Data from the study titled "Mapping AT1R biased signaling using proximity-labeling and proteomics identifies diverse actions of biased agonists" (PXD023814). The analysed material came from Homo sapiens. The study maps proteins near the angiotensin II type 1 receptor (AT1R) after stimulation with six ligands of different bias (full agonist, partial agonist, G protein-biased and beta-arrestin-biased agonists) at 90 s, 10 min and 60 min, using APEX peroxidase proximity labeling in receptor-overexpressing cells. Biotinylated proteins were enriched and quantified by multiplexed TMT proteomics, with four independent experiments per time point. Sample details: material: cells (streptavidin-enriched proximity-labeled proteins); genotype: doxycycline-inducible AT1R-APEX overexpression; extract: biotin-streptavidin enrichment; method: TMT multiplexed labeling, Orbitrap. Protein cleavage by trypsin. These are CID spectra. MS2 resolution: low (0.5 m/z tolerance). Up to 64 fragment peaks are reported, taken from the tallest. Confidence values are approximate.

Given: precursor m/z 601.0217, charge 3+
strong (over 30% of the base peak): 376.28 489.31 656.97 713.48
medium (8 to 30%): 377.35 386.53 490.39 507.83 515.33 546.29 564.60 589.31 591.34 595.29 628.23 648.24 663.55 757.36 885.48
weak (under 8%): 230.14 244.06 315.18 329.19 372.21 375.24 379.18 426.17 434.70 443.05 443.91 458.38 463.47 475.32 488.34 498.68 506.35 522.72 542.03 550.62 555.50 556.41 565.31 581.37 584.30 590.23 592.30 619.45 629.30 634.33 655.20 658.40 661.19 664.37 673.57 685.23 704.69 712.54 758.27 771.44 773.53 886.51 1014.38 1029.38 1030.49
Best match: (tmt)-VADLEQENALLK(tmt)
Match confidence: very strong, 99%
Mods: a TMT 6/10/11-plex tag on the N-terminus and a TMT 6/10/11-plex tag on K12
Monoisotopic mass: 1800.0399 Da
Precursor mass error: +1.9 ppm
Bonds covered: 9 of 11
From protein: Unconventional myosin-Vb (MYO5B, Q9ULV0)
Protein positions: 1017-1028
Species: Homo sapiens
Labelled peaks:
mz,ion
329.19,b1+
372.21,a2+
376.28,y1+
377.35,y1+ M+1
489.31,y2+
490.39,y2+ M+1
507.83,b7++
515.33,b3+
564.60,b8++
591.34,b9-H2O++
595.29,precursor-H2O+++
628.23,b4+
629.30,b4+ M+1
656.97,b10++
673.57,y4+
713.48,b11++
757.36,b5+
758.27,b5+ M+1
885.48,b6+
886.51,b6+ M+1